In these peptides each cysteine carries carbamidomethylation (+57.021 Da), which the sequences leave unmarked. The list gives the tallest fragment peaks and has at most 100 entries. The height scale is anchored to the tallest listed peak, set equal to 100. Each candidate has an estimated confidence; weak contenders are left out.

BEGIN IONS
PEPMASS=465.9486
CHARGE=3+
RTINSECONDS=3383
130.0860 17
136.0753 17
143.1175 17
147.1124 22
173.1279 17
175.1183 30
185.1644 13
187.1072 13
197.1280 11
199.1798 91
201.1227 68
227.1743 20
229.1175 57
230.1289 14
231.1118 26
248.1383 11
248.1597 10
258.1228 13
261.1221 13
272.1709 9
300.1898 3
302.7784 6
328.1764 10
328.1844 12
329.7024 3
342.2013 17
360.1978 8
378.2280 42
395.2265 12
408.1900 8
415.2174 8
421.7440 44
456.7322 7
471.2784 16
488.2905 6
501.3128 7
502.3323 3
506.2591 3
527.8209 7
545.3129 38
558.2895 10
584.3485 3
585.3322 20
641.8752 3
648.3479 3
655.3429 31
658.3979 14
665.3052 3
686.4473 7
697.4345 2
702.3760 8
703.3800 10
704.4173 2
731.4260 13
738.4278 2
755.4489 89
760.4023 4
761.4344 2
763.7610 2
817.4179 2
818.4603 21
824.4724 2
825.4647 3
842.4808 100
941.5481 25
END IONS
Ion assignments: 175.1183 (y1 +R) | 360.1978 (y3 +GQ) | 488.2905 (y4 +K) | 545.3129 (y5 +G) | 658.3979 (y6 +I) | 329.7024 (y6++) | 755.4489 (y7 +P) | 378.2280 (y7++) | 842.4808 (y8 +S) | 421.7440 (y8++) | 941.5481 (y9 +V) | 471.2784 (y9++) | 527.8209 (y10++ +L) | 585.3322 (y11++ +D) | 641.8752 (y12++ +I) | 227.1743 (b2 +II) | 342.2013 (b3 +D) | 824.4724 (y8-H2O) | 199.1798 (a2) | 187.1072 (int. VS) | 201.1227 (int. ID-CO) | 229.1175 (int. ID) | 300.1898 (int. LVS) | 328.1844 (int. DLV) | 415.2174 (int. DLVS)
Suggested sequence: IIDLVSPIGKGQR [99%]
Modified residues: none | Elemental formula: C62H110N18O18 | Theoretical neutral mass: 1394.8245 Da | Intensity explained: 65% | Bonds covered: 11 of 12 | Neutral mass: 1394.824 Da

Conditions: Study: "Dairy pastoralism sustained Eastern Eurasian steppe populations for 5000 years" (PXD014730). Sample conditions: organism: Homo sapiens (ancient); material: dental calculus; extract: demineralized, SP3 protein extraction. Proteins were proteolysed with trypsin. The peptides were measured on Q Exactive.